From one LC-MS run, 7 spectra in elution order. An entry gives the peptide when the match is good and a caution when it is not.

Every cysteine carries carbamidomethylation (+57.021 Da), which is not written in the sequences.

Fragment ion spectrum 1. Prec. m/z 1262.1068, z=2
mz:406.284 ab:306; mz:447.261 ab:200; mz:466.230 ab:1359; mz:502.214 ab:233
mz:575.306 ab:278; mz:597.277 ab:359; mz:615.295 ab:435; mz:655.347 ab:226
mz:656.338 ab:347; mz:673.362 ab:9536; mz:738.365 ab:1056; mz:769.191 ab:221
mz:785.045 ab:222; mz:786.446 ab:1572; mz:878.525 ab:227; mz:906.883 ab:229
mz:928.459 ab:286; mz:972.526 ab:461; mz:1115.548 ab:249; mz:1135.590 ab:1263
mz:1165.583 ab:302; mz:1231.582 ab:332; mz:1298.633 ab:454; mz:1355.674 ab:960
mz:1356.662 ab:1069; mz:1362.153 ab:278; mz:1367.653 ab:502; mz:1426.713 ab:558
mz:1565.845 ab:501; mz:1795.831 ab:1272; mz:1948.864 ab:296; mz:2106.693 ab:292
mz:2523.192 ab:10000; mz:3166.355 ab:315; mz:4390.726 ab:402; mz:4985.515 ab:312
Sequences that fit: {"LGDTDLIAEVEHDYTIYGEELK": 0.90}
Labelled peaks:
mz,ion
575.31,y5
738.37,y6
1115.55,y9
1367.65,y11
1795.83,y15
502.21,b5
615.30,b6
928.46,b9
597.28,b6-H2O
2523.19,precursor

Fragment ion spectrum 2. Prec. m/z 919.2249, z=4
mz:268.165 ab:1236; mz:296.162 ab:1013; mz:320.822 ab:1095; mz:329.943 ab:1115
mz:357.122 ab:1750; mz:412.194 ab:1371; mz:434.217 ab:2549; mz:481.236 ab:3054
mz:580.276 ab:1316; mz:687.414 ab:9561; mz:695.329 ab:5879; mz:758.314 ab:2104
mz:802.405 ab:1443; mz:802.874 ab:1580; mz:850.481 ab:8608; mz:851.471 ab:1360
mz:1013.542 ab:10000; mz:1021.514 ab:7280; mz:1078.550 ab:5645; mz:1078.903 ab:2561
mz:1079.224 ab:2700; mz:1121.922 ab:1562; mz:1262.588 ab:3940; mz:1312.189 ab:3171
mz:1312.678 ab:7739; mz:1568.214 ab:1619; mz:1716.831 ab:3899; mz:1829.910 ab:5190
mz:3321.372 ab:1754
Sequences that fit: {"ELAQGITSNHPEVELIILLVDERPEEVTDMQR": 0.60}
Labelled peaks:
mz,ion
434.22,y3
695.33,y11++
1716.83,y14
1829.91,y15
1312.19,y22++
1021.51,y26+++
296.16,b3-H2O
481.24,b5-H2O

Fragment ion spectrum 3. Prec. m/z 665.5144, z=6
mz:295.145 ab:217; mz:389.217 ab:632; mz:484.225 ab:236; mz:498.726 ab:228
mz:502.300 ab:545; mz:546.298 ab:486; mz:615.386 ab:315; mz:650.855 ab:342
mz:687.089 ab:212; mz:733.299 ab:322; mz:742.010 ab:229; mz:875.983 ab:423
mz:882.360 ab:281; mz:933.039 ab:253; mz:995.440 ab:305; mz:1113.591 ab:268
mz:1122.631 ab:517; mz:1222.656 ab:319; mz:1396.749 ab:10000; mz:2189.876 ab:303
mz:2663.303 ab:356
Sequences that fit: {"MEQNHQNLQSQFFIEHILQILPHRYPMLLVDR": 0.60}
Labelled peaks:
mz,ion
389.22,y3
502.30,y4
615.39,y5
1396.75,y11
875.98,y14++
882.36,b7
995.44,b8
295.15,int(FF)

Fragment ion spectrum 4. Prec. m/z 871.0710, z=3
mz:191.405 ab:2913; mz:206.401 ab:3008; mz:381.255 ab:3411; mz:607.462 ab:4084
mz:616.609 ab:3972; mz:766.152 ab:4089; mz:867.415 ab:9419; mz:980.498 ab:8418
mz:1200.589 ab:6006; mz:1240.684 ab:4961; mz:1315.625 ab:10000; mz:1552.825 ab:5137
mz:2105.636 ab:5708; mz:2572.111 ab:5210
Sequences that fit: {"HYQSFSYGVNLDGYIDYEEALK": 0.60}
Labelled peaks:
mz,ion
867.42,y7
980.50,y8
1200.59,y10
1315.63,y11

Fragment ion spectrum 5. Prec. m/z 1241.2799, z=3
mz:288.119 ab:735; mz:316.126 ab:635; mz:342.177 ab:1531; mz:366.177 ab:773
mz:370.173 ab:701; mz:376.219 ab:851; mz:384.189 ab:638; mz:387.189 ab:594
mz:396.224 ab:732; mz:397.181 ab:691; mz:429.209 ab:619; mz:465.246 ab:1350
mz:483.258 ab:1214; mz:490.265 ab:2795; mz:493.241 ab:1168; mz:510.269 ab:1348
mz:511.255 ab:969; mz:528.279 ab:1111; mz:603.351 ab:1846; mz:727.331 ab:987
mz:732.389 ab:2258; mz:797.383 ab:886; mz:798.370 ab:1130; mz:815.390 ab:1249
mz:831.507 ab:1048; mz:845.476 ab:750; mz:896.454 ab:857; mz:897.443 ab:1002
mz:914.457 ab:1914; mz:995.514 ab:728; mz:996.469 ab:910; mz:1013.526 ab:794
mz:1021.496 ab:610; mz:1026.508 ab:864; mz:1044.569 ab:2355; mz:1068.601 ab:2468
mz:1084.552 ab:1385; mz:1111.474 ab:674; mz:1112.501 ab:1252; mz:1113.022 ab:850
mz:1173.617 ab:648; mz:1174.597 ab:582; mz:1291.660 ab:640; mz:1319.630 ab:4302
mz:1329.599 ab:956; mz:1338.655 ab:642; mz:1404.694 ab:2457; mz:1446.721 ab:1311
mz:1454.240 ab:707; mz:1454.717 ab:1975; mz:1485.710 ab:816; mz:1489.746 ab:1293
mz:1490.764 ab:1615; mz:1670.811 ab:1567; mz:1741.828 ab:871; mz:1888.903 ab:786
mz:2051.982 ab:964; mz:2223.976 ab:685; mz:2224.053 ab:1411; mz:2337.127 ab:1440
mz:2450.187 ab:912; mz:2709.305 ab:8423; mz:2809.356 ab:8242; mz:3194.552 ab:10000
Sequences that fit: {"LGGNSVSEAVVAGMIIGDYFASHCLEAQIEINTQK": 0.99}
Labelled peaks:
mz,ion
376.22,y3
490.27,y4
603.35,y5
732.39,y6
845.48,y7
1044.57,y9
1173.62,y10
1446.72,y12
1741.83,y15
1888.90,y16
1026.51,y17++
2224.05,y19
1112.50,y19++
2337.13,y20
2450.19,y21
1319.63,y23++
2709.31,y24
1404.69,y25++
1454.24,y26++
1489.75,y27++
3194.55,y29
342.18,b4
429.21,b5
528.28,b6
815.39,b9
914.46,b10
1013.53,b11
1084.55,b12
1670.81,b18
2051.98,b21
510.27,b6-H2O
511.26,b6-NH3
727.33,b8-NH3
797.38,b9-H2O
798.37,b9-NH3
896.45,b10-H2O
897.44,b10-NH3
995.51,b11-H2O
288.12,int(SEA)
316.13,int(GGNS)
387.19,int(VSEA)

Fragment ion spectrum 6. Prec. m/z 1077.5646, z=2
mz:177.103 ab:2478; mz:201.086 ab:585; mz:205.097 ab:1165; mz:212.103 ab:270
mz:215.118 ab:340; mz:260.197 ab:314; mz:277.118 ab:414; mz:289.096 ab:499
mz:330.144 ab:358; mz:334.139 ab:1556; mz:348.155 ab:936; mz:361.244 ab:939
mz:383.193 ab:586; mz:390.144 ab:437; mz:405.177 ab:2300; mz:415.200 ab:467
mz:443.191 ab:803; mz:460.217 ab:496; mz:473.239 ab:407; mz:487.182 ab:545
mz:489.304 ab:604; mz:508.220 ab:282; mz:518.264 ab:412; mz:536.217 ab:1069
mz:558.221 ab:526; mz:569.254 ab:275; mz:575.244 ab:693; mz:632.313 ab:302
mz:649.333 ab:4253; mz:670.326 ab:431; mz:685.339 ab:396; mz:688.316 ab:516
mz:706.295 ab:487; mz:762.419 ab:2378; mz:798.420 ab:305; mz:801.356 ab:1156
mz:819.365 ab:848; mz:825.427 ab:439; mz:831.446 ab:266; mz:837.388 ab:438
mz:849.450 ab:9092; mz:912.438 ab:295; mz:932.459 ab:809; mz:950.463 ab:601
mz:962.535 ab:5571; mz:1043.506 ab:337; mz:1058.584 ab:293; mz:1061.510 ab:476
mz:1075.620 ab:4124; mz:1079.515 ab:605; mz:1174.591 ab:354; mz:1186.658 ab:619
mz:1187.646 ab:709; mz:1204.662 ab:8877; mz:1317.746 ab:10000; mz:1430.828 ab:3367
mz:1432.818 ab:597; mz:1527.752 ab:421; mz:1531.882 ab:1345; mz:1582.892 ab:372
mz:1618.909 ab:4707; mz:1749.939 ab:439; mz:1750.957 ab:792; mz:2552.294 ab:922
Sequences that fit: {"GFEAMSTLIELLSLCQTLK": 0.99}
Labelled peaks:
mz,ion
260.20,y2
361.24,y3
489.30,y4
649.33,y5
762.42,y6
849.45,y7
962.54,y8
1075.62,y9
1204.66,y10
1317.75,y11
1430.83,y12
1531.88,y13
1618.91,y14
1749.94,y15
205.10,b2
334.14,b3
405.18,b4
536.22,b5
837.39,b8
950.46,b9
1079.52,b10
632.31,y5-NH3
831.45,y7-H2O
1058.58,y9-NH3
1186.66,y10-H2O
819.37,b8-H2O
932.46,b9-H2O
1174.59,b11-H2O
177.10,a2
508.22,a5
201.09,int(EA)
277.12,int(FE)
289.10,int(CQ)
330.14,int(FEA-H2O)
348.16,int(FEA)
390.14,int(CQT)

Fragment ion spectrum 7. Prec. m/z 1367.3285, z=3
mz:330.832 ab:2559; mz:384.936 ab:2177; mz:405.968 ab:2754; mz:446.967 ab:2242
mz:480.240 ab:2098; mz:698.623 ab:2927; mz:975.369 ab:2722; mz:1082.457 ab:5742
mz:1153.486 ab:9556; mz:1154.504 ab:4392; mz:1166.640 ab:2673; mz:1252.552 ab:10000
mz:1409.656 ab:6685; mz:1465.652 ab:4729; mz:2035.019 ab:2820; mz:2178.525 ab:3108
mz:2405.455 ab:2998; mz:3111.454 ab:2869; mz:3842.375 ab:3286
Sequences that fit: {"IFDLNVPILGICYGM(+15.99)QYLVDFFGGVVACANEQEFGK": 0.55}
Labelled peaks:
mz,ion
480.24,y4
1082.46,y9
1153.49,y10
1252.55,y11
1465.65,y14

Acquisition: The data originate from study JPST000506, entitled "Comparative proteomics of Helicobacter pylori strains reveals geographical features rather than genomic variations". The sample: organism: Helicobacter pylori. Proteolysis was carried out with trypsin.